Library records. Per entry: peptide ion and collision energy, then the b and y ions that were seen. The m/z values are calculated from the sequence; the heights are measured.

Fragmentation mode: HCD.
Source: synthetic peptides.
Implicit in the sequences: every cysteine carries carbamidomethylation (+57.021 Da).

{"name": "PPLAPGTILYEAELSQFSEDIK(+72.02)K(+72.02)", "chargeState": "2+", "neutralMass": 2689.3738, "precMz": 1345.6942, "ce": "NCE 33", "peaks": [[1680.884,2.5,"b16"],[1552.826,2.3,"b15"],[1465.794,5.2,"b14"],[1352.710,12.8,"b13"],[1223.667,4.4,"b12"],[1156.581,4.8,"y19++"],[1152.630,10.3,"b11"],[1023.587,6.9,"b10"],[1010.504,2.2,"y7"],[860.524,10.6,"b9"],[747.440,8.8,"b8"],[634.356,14.5,"b7"],[533.308,4.6,"b6"],[476.287,3.3,"b5"],[379.234,100.0,"b4"],[308.197,41.3,"b3"],[195.113,9.0,"b2"]]}

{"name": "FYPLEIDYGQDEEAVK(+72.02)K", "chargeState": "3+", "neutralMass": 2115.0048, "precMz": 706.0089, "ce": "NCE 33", "peaks": [[1075.527,34.6,"y9"],[890.447,38.1,"y7"],[775.420,18.3,"y6"],[646.377,30.1,"y5"],[517.334,45.9,"y4"],[446.297,15.2,"y3"],[347.229,84.1,"y2"],[311.139,20.2,"b2"],[147.113,100.0,"y1"]]}

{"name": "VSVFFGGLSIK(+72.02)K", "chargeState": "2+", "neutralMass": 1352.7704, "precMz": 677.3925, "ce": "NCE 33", "peaks": [[1254.709,12.5,"y11"],[1167.677,14.6,"y10"],[1068.609,75.3,"y9"],[921.540,99.4,"y8"],[774.472,100.0,"y7"],[717.451,20.2,"y6"],[660.429,6.4,"y5"],[547.345,30.9,"y4"],[460.313,13.1,"y3"],[433.245,2.8,"b4"],[347.229,64.6,"y2"],[286.176,15.8,"b3"],[187.108,35.5,"b2"],[147.113,10.4,"y1"]]}

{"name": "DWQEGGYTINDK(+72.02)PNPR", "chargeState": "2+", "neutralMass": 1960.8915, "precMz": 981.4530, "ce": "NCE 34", "peaks": [[1660.792,2.4,"y14"],[1532.734,46.9,"y13"],[1403.691,75.8,"y12"],[1346.670,24.9,"y11"],[1289.648,24.5,"y10"],[1126.585,73.3,"y9"],[1025.537,37.0,"y8"],[912.453,71.6,"y7"],[798.410,22.3,"y6"],[683.383,100.0,"y5"],[673.258,4.8,"b6"],[616.236,2.7,"b5"],[559.215,8.7,"b4"],[483.267,93.9,"y4"],[430.172,16.4,"b3"],[386.215,6.4,"y3"],[302.114,47.1,"b2"],[272.172,38.6,"y2"],[175.119,18.0,"y1"]]}

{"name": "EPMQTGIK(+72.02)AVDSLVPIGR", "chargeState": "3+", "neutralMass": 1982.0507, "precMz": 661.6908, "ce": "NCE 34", "peaks": [[1442.720,0.3,"b13"],[1329.635,1.7,"b12"],[1242.604,0.9,"b11"],[1226.710,0.9,"y11"],[1127.577,2.9,"b10"],[1028.508,17.8,"b9"],[1026.594,11.7,"y10"],[957.471,11.8,"b8"],[955.557,13.4,"y9"],[856.489,56.8,"y8"],[813.465,0.2,"y15++"],[757.355,14.6,"b7"],[741.462,35.3,"y7"],[665.321,1.0,"b12++"],[654.430,15.5,"y6"],[644.271,3.7,"b6"],[587.249,2.1,"b5"],[564.292,0.7,"b10++"],[541.346,46.9,"y5"],[514.758,6.2,"b9++"],[486.202,2.0,"b4"],[479.239,12.4,"b8++"],[442.277,100.0,"y4"],[371.235,6.3,"y7++"],[358.143,0.2,"b3"],[345.224,5.3,"y3"],[271.176,1.2,"y5++"],[232.140,5.4,"y2"],[227.103,0.5,"b2"],[221.642,10.5,"y4++"],[175.119,7.1,"y1"]]}

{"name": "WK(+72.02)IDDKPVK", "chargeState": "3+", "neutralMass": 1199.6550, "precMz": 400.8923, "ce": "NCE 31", "peaks": [[858.436,0.3,"b6"],[814.467,6.1,"y7"],[730.341,0.9,"b5"],[701.383,28.8,"y6"],[615.314,16.1,"b4"],[586.356,10.6,"y5"],[527.782,0.9,"b8++"],[507.795,39.5,"y8++"],[500.287,5.3,"b3"],[478.248,5.8,"b7++"],[471.329,11.9,"y4"],[407.737,17.2,"y7++"],[387.203,40.9,"b2"],[365.674,0.5,"b5++"],[351.195,5.7,"y6++"],[343.234,76.7,"y3"],[293.682,48.3,"y5++"],[246.181,27.7,"y2"],[236.168,11.7,"y4++"],[172.121,8.1,"y3++"],[147.113,100.0,"y1"]]}

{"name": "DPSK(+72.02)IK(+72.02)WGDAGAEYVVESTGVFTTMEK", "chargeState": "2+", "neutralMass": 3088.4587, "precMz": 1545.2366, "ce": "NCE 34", "peaks": [[1328.640,31.1,"y12"],[1229.572,20.4,"y11"],[1100.529,43.3,"y10"],[1013.497,37.2,"y9"],[999.515,24.9,"b7"],[912.450,35.4,"y8"],[813.435,72.0,"b6"],[756.360,55.3,"y6"],[613.319,83.2,"b5"],[609.291,38.4,"y5"],[508.244,25.7,"y4"],[500.235,100.0,"b4"],[407.196,15.7,"y3"],[276.155,13.0,"y2"],[147.113,14.8,"y1"]]}

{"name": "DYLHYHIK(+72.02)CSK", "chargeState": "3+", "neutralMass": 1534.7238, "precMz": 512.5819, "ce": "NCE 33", "peaks": [[942.447,11.5,"b7"],[829.363,37.2,"b6"],[692.304,17.6,"b5"],[571.785,16.0,"b8++"],[529.241,26.3,"b4"],[415.185,13.2,"b6++"],[392.182,8.6,"b3"],[279.098,100.0,"b2"],[234.145,34.5,"y2"],[147.113,58.2,"y1"]]}

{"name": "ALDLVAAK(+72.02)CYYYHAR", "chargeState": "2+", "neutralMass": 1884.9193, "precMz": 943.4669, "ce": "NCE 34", "peaks": [[1014.529,3.6,"b9"],[872.405,12.6,"y6"],[709.342,14.1,"y5"],[654.382,12.9,"b7"],[546.278,12.9,"y4"],[512.308,4.0,"b5"],[413.239,17.1,"b4"],[383.215,11.2,"y3"],[300.155,100.0,"b3"],[246.156,8.3,"y2"],[185.128,23.8,"b2"],[175.119,30.3,"y1"]]}

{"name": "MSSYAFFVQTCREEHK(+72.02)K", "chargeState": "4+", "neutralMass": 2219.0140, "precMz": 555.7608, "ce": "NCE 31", "peaks": [[693.843,31.4,"y10++"],[687.281,41.0,"b6"],[613.330,13.3,"y4"],[580.280,14.6,"y8++"],[540.212,60.3,"b5"],[529.756,10.3,"y7++"],[511.921,9.5,"y11+++"],[484.288,23.5,"y3"],[469.175,10.7,"b4"],[347.229,100.0,"y2"],[306.112,7.0,"b3"],[219.080,60.9,"b2"],[147.113,92.7,"y1"]]}

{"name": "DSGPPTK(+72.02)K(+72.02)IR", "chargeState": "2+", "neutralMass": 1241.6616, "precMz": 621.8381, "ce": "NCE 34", "peaks": [[1040.610,5.3,"y8"],[983.588,17.8,"y7"],[886.536,100.0,"y6"],[789.483,16.0,"y5"],[688.435,9.2,"y4"],[520.809,3.8,"y8++"],[492.298,69.1,"y7++"],[488.319,12.6,"y3"],[443.771,16.9,"y6++"],[357.140,4.0,"b4"],[288.203,10.1,"y2"],[260.088,1.7,"b3"],[203.066,1.5,"b2"],[175.119,48.6,"y1"]]}

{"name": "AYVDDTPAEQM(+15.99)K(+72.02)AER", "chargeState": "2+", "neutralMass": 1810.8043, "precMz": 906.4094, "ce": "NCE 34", "peaks": [[1577.711,5.4,"y13"],[1478.643,19.1,"y12"],[1363.616,7.8,"y11"],[1248.589,14.2,"y10"],[1147.541,100.0,"y9"],[1050.488,16.6,"y8"],[979.451,15.1,"y7"],[850.409,13.2,"y6"],[722.350,10.6,"y5"],[665.278,7.0,"b6"],[575.315,10.8,"y4"],[574.274,30.9,"y9++"],[449.203,3.8,"b4"],[375.199,11.5,"y3"],[334.176,5.6,"b3"],[304.162,9.8,"y2"],[235.108,72.7,"b2"],[175.119,26.0,"y1"]]}

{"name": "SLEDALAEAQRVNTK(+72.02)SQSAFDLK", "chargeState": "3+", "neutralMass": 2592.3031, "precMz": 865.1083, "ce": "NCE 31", "peaks": [[1498.750,1.8,"b14"],[1197.101,7.0,"y21++"],[1196.616,0.9,"y10"],[1184.591,2.6,"b11"],[1132.579,18.5,"y20++"],[1095.568,5.2,"y9"],[1075.066,32.8,"y19++"],[1039.547,26.3,"y18++"],[983.005,46.2,"y17++"],[947.487,10.8,"y16++"],[895.452,1.7,"y8"],[893.453,1.4,"b16++"],[882.966,13.7,"y15++"],[847.447,42.7,"y14++"],[829.394,3.8,"b8"],[783.418,9.9,"y13++"],[700.351,9.9,"b7"],[680.361,5.8,"y6"],[655.833,1.2,"y11++"],[629.314,4.3,"b6"],[593.329,8.6,"y5"],[548.288,6.0,"y9++"],[522.292,9.3,"y4"],[516.230,18.3,"b5"],[445.193,9.3,"b4"],[375.224,14.7,"y3"],[330.166,18.6,"b3"],[260.197,37.2,"y2"],[201.123,100.0,"b2"],[188.116,2.1,"y3++"],[147.113,39.4,"y1"]]}